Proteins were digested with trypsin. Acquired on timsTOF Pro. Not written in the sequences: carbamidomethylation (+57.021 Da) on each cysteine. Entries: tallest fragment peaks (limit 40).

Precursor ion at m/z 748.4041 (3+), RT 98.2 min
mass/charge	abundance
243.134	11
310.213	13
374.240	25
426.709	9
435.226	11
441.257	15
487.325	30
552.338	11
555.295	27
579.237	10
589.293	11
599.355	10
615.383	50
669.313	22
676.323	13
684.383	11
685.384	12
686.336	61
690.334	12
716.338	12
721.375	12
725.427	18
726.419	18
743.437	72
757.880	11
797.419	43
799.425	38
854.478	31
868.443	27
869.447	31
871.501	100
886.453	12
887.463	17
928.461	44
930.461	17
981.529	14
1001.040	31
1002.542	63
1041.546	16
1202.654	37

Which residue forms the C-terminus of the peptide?
K, that is, lysine.

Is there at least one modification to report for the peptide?
No, none.

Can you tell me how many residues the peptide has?
19 amino acid residues.

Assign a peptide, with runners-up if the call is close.
IEPIVMNMISLMQQQINIK [99%]

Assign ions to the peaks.
* 871.501 = y7
* 743.437 = y6
* 1002.542 = y8
* 686.336 = internal PIVMNM
* 615.383 = y5
* 928.461 = b8
* 797.419 = b7
* 1202.654 = y10
* 854.478 = y7-NH3
* 1001.040 = y17^2+
* 487.325 = y4
* 555.295 = internal PIVMN
* 374.240 = y3
* 726.419 = y6-NH3
* 887.463 = y15-NH3^2+
* 1041.546 = b9
* 441.257 = internal PIVM
* 310.213 = internal PIV
* 243.134 = b2
* 552.338 = b5

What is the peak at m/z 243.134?
The signal at m/z 243.134 is annotated b2: the first 2 residues (IE), charge 1+.

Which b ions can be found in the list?
b2, b5, b7, b8 and b9.

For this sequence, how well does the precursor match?
Error +0.8 ppm vs. calculated m/z 748.4035.

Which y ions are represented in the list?
y3, y4, y5, y6, y7, y8, y10 and y17.